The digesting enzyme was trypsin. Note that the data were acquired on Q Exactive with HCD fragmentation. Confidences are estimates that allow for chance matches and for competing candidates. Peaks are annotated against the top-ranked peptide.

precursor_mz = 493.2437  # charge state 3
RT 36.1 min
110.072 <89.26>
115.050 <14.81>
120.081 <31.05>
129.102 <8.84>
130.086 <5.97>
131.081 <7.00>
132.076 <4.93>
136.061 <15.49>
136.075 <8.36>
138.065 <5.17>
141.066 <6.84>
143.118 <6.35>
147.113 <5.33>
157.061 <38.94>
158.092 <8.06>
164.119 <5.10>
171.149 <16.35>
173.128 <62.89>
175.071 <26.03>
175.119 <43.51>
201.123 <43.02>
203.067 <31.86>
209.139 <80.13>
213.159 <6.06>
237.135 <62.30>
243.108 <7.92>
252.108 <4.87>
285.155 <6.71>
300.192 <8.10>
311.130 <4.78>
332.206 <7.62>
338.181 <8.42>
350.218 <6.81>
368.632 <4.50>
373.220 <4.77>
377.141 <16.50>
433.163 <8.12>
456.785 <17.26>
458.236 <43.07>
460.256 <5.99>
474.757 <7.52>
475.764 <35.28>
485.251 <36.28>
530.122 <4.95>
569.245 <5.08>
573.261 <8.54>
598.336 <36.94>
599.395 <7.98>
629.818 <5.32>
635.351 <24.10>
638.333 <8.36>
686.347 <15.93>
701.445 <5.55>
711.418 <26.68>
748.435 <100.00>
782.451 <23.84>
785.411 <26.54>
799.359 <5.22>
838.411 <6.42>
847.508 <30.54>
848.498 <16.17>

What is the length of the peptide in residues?
12 amino acid residues.

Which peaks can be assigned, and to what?
175.12,y1
338.18,y2
485.25,y3
598.34,y4
711.42,y5
782.45,y6
460.26,y7(2+)
638.33,y10(2+)
203.07,b2
158.09,y1-NH3
629.82,y10-NH3(2+)
175.07,a2
110.07,imm. H
120.08,imm. F
136.08,imm. Y

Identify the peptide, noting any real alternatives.
* SDNQNHALIFYR: high, 99%

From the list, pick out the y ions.
y1, y2, y3, y4, y5, y6, y7 and y10.

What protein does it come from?
1,3-beta-glucan synthase component FKS1 (FKS1, P38631), residues 1083 to 1094; it is shared, with other genes numbering 1.